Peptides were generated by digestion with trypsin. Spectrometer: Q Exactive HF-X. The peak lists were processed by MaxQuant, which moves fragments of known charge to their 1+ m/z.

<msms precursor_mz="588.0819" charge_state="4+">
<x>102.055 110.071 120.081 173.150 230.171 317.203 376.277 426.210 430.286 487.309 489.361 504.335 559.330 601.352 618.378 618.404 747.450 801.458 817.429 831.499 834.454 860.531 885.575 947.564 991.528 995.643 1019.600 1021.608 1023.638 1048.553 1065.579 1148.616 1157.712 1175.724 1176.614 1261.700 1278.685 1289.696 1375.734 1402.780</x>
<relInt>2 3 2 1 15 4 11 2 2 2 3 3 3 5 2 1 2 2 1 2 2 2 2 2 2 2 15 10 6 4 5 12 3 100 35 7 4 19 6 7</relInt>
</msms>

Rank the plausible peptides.
(tmt)-DK(tmt)EC(cam)GQLLISENQK(tmt)
How sure: high
Also possible: nothing close

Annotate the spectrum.
- b6, 1176.614
- b7, 1289.696
- whole tag, 230.171
- a6, 1148.616
- y1, 376.277
- a7, 1261.700
- b8, 1402.780
- y3-NH3, 601.352
- b5, 1048.553
- a1, 317.203
- y2, 504.335
- b4, 991.528
- y3, 618.378
- b3, 831.499
- y2-NH3, 487.309
- y5, 834.454
- immonium E, 102.055
- y5-NH3, 817.429

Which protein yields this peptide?
PHD finger protein 6 (PHF6, Q8IWS0), residues 25 to 38.